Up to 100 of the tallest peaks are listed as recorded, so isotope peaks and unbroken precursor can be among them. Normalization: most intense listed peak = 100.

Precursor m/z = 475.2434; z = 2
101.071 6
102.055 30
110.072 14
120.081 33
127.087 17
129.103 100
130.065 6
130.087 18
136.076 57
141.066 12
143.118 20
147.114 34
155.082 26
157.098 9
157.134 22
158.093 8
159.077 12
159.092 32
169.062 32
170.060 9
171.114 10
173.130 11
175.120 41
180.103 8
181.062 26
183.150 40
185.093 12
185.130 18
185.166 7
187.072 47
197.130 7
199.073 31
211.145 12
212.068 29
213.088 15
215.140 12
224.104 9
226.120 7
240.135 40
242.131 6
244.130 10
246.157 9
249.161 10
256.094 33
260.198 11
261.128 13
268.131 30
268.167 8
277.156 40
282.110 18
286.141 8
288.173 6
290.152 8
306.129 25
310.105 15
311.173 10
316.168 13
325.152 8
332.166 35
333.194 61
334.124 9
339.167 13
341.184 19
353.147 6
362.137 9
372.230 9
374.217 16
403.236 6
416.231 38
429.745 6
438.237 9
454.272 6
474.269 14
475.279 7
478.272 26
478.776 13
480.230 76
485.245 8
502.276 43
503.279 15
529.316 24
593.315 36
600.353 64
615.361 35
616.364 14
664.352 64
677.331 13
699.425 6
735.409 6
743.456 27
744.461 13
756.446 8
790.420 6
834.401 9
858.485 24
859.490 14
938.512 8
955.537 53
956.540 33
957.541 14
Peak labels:
* 147.114 = y1+ +K
* 333.194 = y2+ +W
* 480.230 = y3+ +M(+15.99)
* 593.315 = y4+ +I
* 664.352 = y5+ +A
* 187.072 = b2+ +EG
* 286.141 = b3+ +V
* 129.103 = y1-H2O+
* 130.087 = y1-NH3+
* 316.168 = y2-NH3+
* 416.231 = y3-CH4SO+
* 529.316 = y4-CH4SO+
* 600.353 = y5-CH4SO+
* 699.425 = y6-CH4SO+
* 756.446 = y7-CH4SO+
* 169.062 = b2-H2O+
* 268.131 = b3-H2O+
* 339.167 = b4-H2O+
* 102.055 = a1+
* 159.077 = a2+
* 332.166 = internal AIM(+15.99)
* 159.092 = imm W
Sequences that fit:
1. EGVAIM(+15.99)WK (confident, 99%)
Elemental formula: C43H68N10O12S
Precursor error: -1.7 ppm
Cleavages seen: 6 of 7

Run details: The sample: organism: human gut metagenome; material: feces; clinical group: healthy. The digesting enzyme was trypsin. Recorded with HCD fragmentation (instrument: orbitrap).